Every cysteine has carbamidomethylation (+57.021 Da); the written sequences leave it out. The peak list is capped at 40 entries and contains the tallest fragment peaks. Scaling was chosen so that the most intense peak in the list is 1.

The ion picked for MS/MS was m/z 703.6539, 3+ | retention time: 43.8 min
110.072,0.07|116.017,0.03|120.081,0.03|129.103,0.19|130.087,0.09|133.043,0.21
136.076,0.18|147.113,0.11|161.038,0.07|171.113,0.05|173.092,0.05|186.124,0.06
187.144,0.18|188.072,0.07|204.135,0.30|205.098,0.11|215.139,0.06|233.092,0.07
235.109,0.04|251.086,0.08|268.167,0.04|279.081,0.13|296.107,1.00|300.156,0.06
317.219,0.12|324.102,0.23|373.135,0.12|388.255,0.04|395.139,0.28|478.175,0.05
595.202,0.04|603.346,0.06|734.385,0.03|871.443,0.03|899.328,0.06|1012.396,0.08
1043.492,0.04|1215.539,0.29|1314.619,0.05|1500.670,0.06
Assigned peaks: a2 = 296.11; y2 = 204.14; y12 = 1215.54; b3 = 395.14; b2 = 324.10; a1 = 133.04; y1-H2O = 129.10; int. TI-CO = 187.14; imm(Y) = 136.08; y3 = 317.22; y1 = 147.11; y1-NH3 = 130.09; imm(H) = 110.07; y15 = 1500.67; int. TI = 215.14; y2-H2O = 186.12; y6 = 603.35; int. IGE = 300.16; b4-H2O = 478.18; int. IG = 171.11; y13 = 1314.62; int. AT = 173.09; y4 = 388.26; y10 = 1043.49; int. YA = 235.11; y8 = 871.44; y7 = 734.39
Call: CYATIGEVGN(+0.98)GDHMNTALGK
Confidence: 95%
Modifications: deamidation on N10
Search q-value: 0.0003
From protein: Large ribosomal subunit protein uL2 (rplB, A0A0B7GXP4)
Position in protein: 188-207
Stretches of unproven order: C1-Y2, T4-I5, G6-E7, G9-N10, G11-D12, N15-T16

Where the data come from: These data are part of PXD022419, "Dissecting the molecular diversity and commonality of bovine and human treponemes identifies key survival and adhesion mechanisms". Sample conditions: material: cell pellet. Protease: trypsin. Instrument: Q Exactive.